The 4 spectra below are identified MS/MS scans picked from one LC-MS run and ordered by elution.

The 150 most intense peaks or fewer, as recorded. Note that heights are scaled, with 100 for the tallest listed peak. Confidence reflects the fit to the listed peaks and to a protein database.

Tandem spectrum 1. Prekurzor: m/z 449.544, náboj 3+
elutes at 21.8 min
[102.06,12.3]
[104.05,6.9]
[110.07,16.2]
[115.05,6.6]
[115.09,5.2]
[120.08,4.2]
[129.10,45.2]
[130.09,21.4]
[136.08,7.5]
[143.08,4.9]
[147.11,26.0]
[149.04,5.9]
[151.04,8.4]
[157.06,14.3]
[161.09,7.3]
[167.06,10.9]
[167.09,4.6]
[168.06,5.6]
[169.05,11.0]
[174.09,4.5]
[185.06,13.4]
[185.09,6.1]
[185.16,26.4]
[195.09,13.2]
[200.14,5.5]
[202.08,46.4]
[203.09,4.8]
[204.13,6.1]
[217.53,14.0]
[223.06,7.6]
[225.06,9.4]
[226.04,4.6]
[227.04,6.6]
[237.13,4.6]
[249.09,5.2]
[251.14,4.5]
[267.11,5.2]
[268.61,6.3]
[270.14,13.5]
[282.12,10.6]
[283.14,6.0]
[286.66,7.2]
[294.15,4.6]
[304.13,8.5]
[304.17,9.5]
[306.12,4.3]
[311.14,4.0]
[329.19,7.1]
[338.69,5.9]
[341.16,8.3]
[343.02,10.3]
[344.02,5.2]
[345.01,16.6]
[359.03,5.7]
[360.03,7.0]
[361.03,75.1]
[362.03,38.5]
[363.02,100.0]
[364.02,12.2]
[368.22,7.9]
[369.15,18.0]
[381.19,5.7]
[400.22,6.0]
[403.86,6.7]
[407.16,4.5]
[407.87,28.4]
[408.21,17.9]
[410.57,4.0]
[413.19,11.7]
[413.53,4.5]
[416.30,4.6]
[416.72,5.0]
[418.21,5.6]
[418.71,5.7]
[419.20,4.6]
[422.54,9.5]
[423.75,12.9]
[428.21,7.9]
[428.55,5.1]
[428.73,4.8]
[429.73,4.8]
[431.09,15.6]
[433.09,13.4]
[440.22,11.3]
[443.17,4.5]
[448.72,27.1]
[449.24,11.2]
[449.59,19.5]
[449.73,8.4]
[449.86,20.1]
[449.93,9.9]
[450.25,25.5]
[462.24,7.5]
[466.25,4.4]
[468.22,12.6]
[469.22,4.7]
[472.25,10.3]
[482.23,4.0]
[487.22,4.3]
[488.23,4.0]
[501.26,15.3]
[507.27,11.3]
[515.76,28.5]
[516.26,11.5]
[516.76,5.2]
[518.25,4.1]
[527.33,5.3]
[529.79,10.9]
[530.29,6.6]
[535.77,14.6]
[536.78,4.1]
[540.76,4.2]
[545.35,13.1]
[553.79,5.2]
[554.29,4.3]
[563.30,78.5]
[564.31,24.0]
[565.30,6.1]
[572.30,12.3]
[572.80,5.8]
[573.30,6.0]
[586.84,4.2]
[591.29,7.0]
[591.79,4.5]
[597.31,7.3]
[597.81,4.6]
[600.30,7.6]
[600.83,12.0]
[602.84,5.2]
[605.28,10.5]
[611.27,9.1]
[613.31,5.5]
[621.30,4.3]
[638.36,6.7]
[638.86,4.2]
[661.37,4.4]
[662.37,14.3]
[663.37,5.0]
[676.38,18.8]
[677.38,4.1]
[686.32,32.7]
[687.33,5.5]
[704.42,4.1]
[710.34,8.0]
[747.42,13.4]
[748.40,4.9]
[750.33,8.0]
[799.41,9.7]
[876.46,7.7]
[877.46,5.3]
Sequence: M[+15.9949]EGHEAMERLK - very high
Calculated mass: 1345.6119 Da
Intensity explained: 16%
Bonds covered: 9 of 10
From protein: Transcriptional repressor p66-beta (Gatad2b, Q8VHR5)
Order taken from the database: R9-L10
Fragment matches:
147.11 → y1
416.30 → y3
545.35 → y4
676.38 → y5
338.69 → y5^2
747.42 → y6
876.46 → y7
507.27 → y8^2
535.77 → y9^2
600.30 → y10^2
129.10 → y1-H2O
130.09 → y1-NH3
200.14 → y3-NH3^2
527.33 → y4-H2O
429.73 → y7-H2O^2
591.29 → y10-H2O^2
407.16 → b4-CH4SO
428.21 → parent-CH4SO^3
102.06 → Imm-E
104.05 → Imm-M
110.07 → Imm-H
428.55 → parent-CH4SO^3 isotope
677.38 → y5 isotope
877.46 → y7 isotope
Looks chimeric with: SNISSGHVPHGPR (3+), giving b2 202.08, y3 329.19, y4 466.25, y5 563.30, y6 662.37

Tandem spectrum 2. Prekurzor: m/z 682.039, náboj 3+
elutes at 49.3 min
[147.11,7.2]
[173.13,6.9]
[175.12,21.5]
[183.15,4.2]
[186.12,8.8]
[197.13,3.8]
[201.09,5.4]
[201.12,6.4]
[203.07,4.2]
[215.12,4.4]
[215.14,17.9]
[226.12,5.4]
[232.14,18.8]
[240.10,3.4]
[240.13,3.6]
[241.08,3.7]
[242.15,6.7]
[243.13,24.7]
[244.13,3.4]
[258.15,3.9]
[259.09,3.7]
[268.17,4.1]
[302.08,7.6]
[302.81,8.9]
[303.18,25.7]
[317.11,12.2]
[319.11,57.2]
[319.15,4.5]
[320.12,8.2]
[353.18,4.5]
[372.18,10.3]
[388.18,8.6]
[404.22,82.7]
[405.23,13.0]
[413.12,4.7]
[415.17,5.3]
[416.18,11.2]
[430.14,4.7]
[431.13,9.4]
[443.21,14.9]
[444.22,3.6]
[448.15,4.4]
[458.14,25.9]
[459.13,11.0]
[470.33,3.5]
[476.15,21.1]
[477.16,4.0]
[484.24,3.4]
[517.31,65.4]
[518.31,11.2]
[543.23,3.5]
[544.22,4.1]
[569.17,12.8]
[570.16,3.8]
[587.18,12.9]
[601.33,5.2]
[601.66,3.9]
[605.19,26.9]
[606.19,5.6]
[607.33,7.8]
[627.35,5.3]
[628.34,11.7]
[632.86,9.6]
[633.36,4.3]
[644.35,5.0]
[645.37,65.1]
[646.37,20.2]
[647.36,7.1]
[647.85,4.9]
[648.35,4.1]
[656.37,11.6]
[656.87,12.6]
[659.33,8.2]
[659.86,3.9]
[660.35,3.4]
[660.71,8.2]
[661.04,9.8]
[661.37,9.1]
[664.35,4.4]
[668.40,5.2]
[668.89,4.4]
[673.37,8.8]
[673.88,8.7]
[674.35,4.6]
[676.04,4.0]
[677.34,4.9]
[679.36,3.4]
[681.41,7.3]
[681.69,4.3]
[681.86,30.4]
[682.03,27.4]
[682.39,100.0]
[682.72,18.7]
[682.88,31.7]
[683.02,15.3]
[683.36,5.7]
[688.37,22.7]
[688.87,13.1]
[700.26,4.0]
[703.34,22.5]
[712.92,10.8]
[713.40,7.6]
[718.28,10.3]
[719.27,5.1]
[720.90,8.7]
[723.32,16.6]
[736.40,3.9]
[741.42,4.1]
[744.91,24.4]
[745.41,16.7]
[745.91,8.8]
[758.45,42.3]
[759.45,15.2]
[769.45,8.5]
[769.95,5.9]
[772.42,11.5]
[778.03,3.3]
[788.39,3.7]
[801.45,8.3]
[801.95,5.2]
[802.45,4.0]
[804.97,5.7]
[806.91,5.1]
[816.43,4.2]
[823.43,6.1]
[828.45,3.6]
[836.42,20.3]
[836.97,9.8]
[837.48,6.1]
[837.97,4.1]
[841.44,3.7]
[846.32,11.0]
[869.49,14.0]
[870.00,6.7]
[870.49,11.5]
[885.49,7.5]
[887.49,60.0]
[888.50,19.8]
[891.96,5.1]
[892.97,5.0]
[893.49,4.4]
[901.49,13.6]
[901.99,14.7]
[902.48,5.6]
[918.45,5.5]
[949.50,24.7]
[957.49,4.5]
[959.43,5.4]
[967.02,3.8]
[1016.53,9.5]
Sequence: LEEAILGSIGARQEM[+15.9949]VRR - high
Calculated mass: 2043.0895 Da
Intensity explained: 22%
Bonds covered: 8 of 17
From protein: Dedicator of cytokinesis protein 7 (Dock7, Q8R1A4)
Order taken from the database: S8-R17
Fragment matches:
175.12 → y1
659.86 → y11^2
688.37 → y12^2
744.91 → y13^2
801.45 → y14^2
836.97 → y15^2
901.49 → y16^2
601.33 → y16^3
644.35 → y17^3
243.13 → b2
372.18 → b3
443.21 → b4
816.43 → y6-H2O
607.33 → y10-H2O^2
656.37 → y12-CH4SO^2
679.36 → y12-H2O^2
736.40 → y13-NH3^2
804.97 → y15-CH4SO^2
828.45 → y15-NH3^2
869.49 → y16-CH4SO^2
957.49 → y17-NH3^2
215.14 → a2
660.71 → parent-CH4SO^3
676.04 → parent-H2O^3
682.03 → parent^3
244.13 → b2 isotope
444.22 → b4 isotope
601.66 → y16^3 isotope
656.87 → y12-CH4SO^2 isotope
661.04 → parent-CH4SO^3 isotope
661.37 → parent-CH4SO^3 2nd isotope
688.87 → y12^2 isotope
745.41 → y13^2 isotope
745.91 → y13^2 2nd isotope
801.95 → y14^2 isotope
802.45 → y14^2 2nd isotope
901.99 → y16^2 isotope

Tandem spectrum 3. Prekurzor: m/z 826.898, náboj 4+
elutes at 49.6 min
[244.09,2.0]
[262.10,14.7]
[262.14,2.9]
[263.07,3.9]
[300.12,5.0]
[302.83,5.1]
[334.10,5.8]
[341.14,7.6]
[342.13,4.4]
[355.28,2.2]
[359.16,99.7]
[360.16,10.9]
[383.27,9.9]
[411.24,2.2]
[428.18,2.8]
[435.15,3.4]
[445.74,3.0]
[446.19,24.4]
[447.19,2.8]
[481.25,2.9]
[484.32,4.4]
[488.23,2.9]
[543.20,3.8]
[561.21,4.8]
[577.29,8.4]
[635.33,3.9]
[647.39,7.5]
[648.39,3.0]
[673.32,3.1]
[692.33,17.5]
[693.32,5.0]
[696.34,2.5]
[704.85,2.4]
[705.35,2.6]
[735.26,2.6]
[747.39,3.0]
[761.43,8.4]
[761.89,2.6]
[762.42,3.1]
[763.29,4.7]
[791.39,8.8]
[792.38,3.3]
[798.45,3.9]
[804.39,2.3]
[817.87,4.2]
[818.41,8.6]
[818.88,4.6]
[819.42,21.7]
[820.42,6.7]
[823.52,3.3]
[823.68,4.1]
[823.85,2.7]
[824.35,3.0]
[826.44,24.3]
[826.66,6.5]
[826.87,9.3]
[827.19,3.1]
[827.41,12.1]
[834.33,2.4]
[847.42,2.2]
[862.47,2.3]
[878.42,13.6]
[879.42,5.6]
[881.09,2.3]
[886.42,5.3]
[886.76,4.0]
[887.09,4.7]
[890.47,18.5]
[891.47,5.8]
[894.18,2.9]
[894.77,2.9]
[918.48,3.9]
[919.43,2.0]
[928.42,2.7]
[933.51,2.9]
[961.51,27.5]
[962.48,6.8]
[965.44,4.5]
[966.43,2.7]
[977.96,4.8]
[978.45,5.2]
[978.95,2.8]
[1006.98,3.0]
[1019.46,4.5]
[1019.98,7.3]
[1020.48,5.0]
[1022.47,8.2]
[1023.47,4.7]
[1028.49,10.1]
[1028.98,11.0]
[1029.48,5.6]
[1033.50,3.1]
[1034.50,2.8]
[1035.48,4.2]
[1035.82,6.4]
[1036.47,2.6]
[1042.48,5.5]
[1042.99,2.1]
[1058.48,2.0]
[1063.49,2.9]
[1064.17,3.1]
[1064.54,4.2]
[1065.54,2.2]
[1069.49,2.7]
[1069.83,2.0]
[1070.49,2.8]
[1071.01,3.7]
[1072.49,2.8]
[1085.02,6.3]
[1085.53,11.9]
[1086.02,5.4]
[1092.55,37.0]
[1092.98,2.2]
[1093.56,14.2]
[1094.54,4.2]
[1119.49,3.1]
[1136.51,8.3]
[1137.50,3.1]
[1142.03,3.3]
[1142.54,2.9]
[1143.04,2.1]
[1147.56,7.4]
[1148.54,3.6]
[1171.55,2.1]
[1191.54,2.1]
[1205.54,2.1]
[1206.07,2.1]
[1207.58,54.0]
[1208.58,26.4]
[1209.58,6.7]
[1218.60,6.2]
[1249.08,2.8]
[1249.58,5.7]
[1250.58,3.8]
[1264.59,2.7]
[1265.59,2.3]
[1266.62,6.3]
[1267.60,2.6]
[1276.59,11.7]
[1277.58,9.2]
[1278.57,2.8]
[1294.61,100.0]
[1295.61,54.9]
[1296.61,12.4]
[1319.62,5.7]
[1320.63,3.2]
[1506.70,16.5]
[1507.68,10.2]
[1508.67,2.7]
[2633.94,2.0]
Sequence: VTGSTSDPGSRNRSELFYTLNGSSVDSQQSK - high
Calculated mass: 3303.5604 Da
Intensity explained: 16%
Bonds covered: 11 of 30
From protein: Ubiquitin carboxyl-terminal hydrolase CYLD (Cyld, Q80TQ2)
Order taken from the database: V1-T2, G3-D7, P8-Y18, S27-K31
Fragment matches:
577.29 → y5
692.33 → y6
791.39 → y7
878.42 → y8
965.44 → y9
1022.47 → y10
1136.51 → y11
1249.58 → y12
886.42 → y24^3
1035.48 → y29^3
977.96 → b18^2
1028.49 → b19^2
1085.02 → b20^2
1142.03 → b21^2
1119.49 → y11-NH3
693.32 → b14-NH3^2
1019.46 → b19-H2O^2
1019.98 → b19-NH3^2
1205.54 → b23-NH3^2
1249.08 → b24-NH3^2
879.42 → y8 isotope
886.76 → y24^3 isotope
887.09 → y24^3 2nd isotope
978.45 → b18^2 isotope
978.95 → b18^2 2nd isotope
1020.48 → b19-NH3^2 isotope
1023.47 → y10 isotope
1085.53 → b20^2 isotope
1137.50 → y11 isotope
1142.54 → b21^2 isotope
1143.04 → b21^2 2nd isotope
1250.58 → y12 isotope
Looks chimeric with: RIITYNEAMDSPDQ (2+), giving y2 262.10, y3 359.16, b3 383.27, y4 446.19, b4 484.32, y5 561.21, b6 761.43, y7 763.29, b7 890.47, b8 961.51, b9 1092.55, b10 1207.58, b11 1294.61

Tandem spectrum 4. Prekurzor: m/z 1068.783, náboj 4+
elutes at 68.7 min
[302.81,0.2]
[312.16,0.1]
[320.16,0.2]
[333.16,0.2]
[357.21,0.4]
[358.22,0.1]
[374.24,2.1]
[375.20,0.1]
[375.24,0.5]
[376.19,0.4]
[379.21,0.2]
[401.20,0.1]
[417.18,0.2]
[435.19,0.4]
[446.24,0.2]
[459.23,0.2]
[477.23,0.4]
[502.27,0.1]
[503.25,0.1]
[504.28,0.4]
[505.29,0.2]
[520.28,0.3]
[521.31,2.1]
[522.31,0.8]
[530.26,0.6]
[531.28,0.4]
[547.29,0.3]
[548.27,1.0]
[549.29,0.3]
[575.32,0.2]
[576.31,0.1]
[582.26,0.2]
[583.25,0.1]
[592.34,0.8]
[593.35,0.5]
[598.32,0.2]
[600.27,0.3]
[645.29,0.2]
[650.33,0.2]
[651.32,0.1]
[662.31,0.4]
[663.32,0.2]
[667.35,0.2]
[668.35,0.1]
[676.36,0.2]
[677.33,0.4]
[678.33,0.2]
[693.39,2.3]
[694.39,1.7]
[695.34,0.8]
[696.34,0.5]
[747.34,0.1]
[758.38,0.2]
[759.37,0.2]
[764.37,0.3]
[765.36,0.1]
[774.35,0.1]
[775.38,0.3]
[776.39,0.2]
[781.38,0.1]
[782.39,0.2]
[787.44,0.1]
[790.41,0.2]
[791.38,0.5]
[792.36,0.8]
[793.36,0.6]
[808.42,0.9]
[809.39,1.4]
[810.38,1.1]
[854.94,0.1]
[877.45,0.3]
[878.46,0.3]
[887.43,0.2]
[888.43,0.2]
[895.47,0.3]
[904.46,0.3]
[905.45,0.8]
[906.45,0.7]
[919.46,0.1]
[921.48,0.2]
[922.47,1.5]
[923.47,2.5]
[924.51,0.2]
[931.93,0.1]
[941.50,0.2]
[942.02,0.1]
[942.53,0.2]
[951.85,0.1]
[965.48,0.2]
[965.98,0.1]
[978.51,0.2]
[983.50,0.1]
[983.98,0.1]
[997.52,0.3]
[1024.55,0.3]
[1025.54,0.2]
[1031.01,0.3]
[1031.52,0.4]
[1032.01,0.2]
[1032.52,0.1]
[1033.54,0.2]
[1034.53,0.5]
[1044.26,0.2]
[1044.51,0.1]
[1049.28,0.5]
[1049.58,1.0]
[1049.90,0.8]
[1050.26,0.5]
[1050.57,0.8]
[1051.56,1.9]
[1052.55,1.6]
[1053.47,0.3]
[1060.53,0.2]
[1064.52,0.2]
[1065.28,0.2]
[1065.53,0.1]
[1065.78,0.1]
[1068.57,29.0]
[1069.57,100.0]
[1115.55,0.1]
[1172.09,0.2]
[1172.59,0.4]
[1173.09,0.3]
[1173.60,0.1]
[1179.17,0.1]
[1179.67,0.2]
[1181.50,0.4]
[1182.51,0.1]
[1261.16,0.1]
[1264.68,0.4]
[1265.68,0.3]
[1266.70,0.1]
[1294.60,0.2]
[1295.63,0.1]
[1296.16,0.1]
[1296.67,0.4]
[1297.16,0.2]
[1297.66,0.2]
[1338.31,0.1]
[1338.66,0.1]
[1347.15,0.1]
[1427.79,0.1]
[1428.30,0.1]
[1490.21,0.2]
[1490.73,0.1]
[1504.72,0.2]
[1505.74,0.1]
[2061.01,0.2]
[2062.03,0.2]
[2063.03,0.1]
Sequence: IFLSERHNPTVTGQQEQTYLPKEAPILQMEQNGDFGR - high
Calculated mass: 4271.1070 Da
Intensity explained: 5%
Bonds covered: 13 of 36
From protein: La-related protein 4 (Larp4, Q8BWW4)
Order taken from the database: I1-L3, S4-N8, P9-T10, V11-Q15, T18-Y19, P21-A24, P25-I26, Q28-Q31, N32-D34, F35-R37
Fragment matches:
379.21 → y3
333.16 → y6^2
1181.50 → y10
1294.60 → y11
1504.72 → y13
965.48 → y17^2
374.24 → b3
997.52 → b8
598.32 → b10^2
854.94 → b15^2
919.46 → b16^2
983.50 → b17^2
1115.55 → b19^2
1172.09 → b20^2
923.47 → b24^3
582.26 → y10-H2O^2
695.34 → y12-H2O^2
782.39 → b14-NH3^2
1064.52 → parent-NH3^4
375.24 → b3 isotope
965.98 → y17^2 isotope
1172.59 → b20^2 isotope
1173.09 → b20^2 2nd isotope
1173.60 → b20^2 3rd isotope
1182.51 → y10 isotope
1505.74 → y13 isotope

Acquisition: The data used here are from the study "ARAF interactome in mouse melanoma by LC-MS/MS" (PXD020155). The biological material was derived from Mus musculus. Sample details: strain: NRAS-mutated mouse melanoma cells; material: cultured melanoma cells; medium: HAM F-12 with 10% fetal bovine serum; extract: anti-ARAF immunoprecipitation, on-bead tryptic digest. Digest: trypsin. MS2 spectra: HCD, acquired on Q Exactive HF-X.